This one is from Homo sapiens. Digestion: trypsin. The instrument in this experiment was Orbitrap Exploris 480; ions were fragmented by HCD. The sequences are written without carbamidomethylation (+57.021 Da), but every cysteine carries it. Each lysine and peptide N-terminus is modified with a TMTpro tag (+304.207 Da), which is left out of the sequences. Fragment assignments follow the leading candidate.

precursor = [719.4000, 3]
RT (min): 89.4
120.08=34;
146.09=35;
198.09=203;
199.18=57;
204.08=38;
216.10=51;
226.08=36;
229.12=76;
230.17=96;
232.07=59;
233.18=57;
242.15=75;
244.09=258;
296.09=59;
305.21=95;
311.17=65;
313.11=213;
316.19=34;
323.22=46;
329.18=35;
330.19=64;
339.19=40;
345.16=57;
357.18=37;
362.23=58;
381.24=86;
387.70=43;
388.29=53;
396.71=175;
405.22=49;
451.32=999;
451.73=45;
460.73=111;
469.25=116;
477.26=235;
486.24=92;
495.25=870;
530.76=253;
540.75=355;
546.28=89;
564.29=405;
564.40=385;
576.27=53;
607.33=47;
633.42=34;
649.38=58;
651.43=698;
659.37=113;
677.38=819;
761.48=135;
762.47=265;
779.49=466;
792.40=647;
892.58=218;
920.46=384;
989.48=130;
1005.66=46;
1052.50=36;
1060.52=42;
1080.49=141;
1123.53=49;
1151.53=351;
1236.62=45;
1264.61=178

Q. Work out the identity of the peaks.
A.
  451.32 y1
  564.40 y2
  651.43 y3
  779.49 y4
  892.58 y5
  1005.66 y6
  362.23 b1
  477.26 b2
  564.29 b3
  677.38 b4
  792.40 b5
  920.46 b6
  1080.49 b7
  1151.53 b8
  1264.61 b9
  633.42 y3-H2O
  761.48 y4-H2O
  762.47 y4-NH3
  381.24 y4-H2O^2
  546.28 b3-H2O
  659.37 b4-H2O
  649.38 a4
  1052.50 a7
  1123.53 a8
  1236.62 a9
  198.09 internal-QS-H2O
  204.08 internal-CA-CO
  216.10 internal-QS
  229.12 internal-ID
  232.07 internal-CA
  242.15 internal-IQ
  244.09 internal-DQ
  311.17 internal-IQS-H2O
  329.18 internal-IQS
  345.16 internal-CAL
  357.18 internal-IDQ
  305.21 cleaved tag

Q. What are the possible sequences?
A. GDSIDQCALIQSIK - 99%

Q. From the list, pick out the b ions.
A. b1, b2, b3, b4, b5, b6, b7, b8 and b9.

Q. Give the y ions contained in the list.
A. y1, y2, y3, y4, y5 and y6.

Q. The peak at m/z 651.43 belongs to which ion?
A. The peak at m/z 651.43 is the ion y3, which here means the last 3 residues (SIK), charge 1+.

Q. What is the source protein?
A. Collagen alpha-3(VI) chain (COL6A3, P12111), residues 2371 to 2384.